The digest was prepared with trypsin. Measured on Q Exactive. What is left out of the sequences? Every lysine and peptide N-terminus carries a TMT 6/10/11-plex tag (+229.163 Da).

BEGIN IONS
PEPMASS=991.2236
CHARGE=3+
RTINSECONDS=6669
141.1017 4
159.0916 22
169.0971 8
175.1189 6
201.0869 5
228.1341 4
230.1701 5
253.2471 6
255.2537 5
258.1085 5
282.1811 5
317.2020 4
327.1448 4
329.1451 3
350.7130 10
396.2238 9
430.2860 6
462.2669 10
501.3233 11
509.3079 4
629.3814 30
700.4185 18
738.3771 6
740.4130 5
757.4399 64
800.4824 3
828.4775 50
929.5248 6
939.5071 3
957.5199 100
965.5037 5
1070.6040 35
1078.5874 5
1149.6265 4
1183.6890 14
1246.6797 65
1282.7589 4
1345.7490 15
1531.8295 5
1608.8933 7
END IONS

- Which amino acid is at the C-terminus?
  It is arginine (R).

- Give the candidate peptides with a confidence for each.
  SLAQAGAEILVGTWVPALNIFESSLR
Estimated confidence: 99%
Alternative assignments: none found

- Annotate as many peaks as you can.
  b8	957.5199
y11	1246.6797
b6	757.4399
b7	828.4775
b9	1070.6040
b4	629.3814
W immonium	159.0916
b5	700.4185
y12	1345.7490
b10	1183.6890
b3	501.3233
y4	462.2669
internal-PALN	396.2238
internal-PA	169.0971
b14-H2O	1608.8933
y1	175.1189
b2	430.2860
a8	929.5248
y6	738.3771
internal-AE	201.0869
y8	965.5037
y13	1531.8295
cleaved tag	230.1701
internal-PAL	282.1811
internal-GAE	258.1085
y9	1078.5874
b6-NH3	740.4130
internal-PALNI	509.3079
internal-PA-CO	141.1017
b11	1282.7589
y10	1149.6265
b1	317.2020
internal-LN	228.1341
b8-H2O	939.5071
internal-AGAE	329.1451
a7	800.4824

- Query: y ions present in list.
  y1, y4, y6, y8, y9, y10, y11, y12 and y13.

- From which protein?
  Enoyl-[acyl-carrier-protein] reductase [NADH], chloroplastic (KIW84_034698, A0A9D4Y040, Pisum sativum), residues 112 to 137.